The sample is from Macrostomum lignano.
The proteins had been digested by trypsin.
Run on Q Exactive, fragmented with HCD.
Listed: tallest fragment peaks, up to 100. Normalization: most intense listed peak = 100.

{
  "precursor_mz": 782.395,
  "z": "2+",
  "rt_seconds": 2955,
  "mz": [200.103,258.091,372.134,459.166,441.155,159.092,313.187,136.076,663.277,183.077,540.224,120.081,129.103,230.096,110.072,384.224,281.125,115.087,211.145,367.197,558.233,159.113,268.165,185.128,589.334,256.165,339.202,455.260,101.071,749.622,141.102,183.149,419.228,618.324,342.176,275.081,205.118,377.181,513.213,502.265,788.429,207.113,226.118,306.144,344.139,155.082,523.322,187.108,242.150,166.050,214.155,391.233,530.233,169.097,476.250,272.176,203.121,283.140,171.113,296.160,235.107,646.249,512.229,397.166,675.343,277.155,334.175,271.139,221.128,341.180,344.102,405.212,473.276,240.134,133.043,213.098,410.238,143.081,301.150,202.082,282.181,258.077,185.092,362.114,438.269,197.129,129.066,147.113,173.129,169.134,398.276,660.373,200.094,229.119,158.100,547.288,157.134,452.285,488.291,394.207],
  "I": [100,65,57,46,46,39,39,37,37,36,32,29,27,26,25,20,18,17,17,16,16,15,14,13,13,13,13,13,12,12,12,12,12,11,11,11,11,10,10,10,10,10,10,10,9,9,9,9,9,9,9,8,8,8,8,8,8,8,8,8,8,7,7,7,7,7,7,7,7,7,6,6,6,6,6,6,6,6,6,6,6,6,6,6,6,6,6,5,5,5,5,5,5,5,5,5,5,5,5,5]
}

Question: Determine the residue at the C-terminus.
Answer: The residue is serine (S).

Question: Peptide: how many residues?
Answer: It has 15 residues.

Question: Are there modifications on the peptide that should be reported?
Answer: Yes, modified as follows: carbamidomethylation on C11.

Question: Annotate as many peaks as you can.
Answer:
imm(Q): 101.071
imm(C(cam)): 133.043
imm(Y): 136.076
b2-NH3+: 183.077
y2-H2O+: 187.108
b2+: 200.103
y2+: 205.118
internal IAA: 256.165
internal GLP: 268.165
internal NSV-H2O: 283.140
b3-NH3+: 296.160
internal NSV: 301.150
internal AAY: 306.144
b3+: 313.187
internal YLG: 334.175
internal C[Carbamidomethyl]NS-H2O: 344.102
internal C[Carbamidomethyl]NS: 362.114
b4-NH3+: 367.197
internal PC[Carbamidomethyl]N: 372.134
b4+: 384.224
internal AYLG: 405.212
internal IAAY: 419.228
b5+: 455.260
internal PC[Carbamidomethyl]NS: 459.166
internal PC[Carbamidomethyl]NSV: 558.233
b6+: 618.324
y6-NH3+: 646.249
y6+: 663.277
b8+: 788.429

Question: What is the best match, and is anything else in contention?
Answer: AQIAAYLGLPC[Carbamidomethyl]NSVS (confidence 99%)